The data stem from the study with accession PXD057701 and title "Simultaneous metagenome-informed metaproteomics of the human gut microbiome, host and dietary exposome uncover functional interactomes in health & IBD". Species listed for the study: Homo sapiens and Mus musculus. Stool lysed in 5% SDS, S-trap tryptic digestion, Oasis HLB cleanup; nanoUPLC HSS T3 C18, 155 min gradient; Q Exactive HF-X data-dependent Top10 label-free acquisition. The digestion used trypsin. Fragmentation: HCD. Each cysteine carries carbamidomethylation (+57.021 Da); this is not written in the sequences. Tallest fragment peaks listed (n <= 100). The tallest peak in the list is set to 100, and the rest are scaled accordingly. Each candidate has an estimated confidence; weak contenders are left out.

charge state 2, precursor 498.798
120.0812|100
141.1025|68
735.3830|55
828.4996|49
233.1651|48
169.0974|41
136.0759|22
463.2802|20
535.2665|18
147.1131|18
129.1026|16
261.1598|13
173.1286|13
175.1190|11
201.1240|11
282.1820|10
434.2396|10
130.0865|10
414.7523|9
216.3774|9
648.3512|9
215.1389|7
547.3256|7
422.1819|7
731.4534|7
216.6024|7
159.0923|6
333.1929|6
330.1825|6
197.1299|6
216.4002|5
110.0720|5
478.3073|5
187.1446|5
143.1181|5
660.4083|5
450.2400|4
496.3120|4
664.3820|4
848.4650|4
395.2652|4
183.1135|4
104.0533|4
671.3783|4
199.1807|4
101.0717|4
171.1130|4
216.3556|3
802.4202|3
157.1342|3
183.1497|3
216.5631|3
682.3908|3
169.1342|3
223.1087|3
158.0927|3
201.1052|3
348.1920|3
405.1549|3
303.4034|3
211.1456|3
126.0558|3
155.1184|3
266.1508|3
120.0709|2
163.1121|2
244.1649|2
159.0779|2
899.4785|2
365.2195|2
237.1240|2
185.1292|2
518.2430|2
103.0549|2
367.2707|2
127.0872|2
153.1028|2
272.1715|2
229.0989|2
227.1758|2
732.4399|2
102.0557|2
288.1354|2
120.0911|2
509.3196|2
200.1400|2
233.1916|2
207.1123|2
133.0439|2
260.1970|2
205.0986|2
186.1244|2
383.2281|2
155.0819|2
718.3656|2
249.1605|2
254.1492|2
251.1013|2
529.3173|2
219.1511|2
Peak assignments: y1 +K (147.1131); y2 +W (333.1929); y3 +T (434.2396); y4 +L (547.3256); y5 +I (660.4083); y6 +A (731.4534); y7 +P (828.4996); y7(2+) (414.7523); y8(2+) +P (463.2802); b2 +AP (169.0974); b3 +P (266.1508); y1-H2O (129.1026); y1-NH3 (130.0865); y4-H2O (529.3173); a2 (141.1025); PAI internal (282.1820); PAIL internal (395.2652); PAILT internal (496.3120); PAILTW internal (682.3908); Imm-W (159.0923)
Possible sequences:
- APPAILTWK 99%
Source protein: Solute carrier family 13 member 2 (Slc13a2, Q9ES88); Position in protein: 398-406; Protein's organism: Mus musculus; Measured neutral mass: 995.581 Da; Order not fixed by the main ion series: none